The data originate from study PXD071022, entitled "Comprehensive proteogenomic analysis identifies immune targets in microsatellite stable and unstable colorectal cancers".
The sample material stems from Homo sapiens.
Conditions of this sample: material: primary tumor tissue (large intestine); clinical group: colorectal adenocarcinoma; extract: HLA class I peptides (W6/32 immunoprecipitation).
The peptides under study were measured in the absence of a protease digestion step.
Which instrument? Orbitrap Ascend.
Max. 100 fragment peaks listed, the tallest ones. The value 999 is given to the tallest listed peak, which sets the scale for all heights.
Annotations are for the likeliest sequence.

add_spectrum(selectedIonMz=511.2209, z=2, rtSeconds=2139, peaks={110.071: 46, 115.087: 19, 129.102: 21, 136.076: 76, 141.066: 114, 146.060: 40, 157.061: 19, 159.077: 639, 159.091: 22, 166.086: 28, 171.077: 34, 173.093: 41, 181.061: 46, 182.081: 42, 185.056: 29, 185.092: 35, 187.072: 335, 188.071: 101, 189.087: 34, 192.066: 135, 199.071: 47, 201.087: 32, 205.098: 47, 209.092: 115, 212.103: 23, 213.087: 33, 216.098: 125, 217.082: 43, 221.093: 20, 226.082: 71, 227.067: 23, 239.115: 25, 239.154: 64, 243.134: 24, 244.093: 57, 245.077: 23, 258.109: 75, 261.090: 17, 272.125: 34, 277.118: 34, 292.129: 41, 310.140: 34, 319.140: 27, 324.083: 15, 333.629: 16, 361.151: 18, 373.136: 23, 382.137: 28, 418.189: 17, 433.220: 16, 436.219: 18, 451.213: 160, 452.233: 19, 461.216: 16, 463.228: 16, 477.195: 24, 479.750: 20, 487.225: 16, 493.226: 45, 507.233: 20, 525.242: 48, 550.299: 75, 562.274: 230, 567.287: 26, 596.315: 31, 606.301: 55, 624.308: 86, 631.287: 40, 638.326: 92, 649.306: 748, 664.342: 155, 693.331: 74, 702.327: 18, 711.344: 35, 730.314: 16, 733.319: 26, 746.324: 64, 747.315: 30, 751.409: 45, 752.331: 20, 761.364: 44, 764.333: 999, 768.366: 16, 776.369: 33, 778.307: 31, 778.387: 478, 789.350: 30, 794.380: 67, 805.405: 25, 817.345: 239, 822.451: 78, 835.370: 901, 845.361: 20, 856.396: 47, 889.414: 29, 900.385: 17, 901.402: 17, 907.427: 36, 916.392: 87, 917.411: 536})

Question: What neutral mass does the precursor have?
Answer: Evaluating 2 × (m/z − 1.00728) gives 1020.427 Da.

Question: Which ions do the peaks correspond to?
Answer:
ion	m/z
y1+	205.098
y2+	292.129
y5+	562.274
y6+	649.306
y7+	764.333
y8+	835.370
y8++	418.189
b2+	187.072
b3+	258.109
b4+	373.136
b8+	730.314
b9+	817.345
y7-H2O+	746.324
a2+	159.077
a9+	789.350
imm. W	159.091

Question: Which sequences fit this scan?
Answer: DAADSGRGSW (99%)

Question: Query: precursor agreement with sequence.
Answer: The computed m/z is 511.2203; the error is therefore +1.1 ppm.

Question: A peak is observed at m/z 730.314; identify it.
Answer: You are looking at b8+ at m/z 730.314, which corresponds to the first 8 residues (DAADSGRG), charge 1+.

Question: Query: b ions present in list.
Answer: b2, b3, b4, b8 and b9.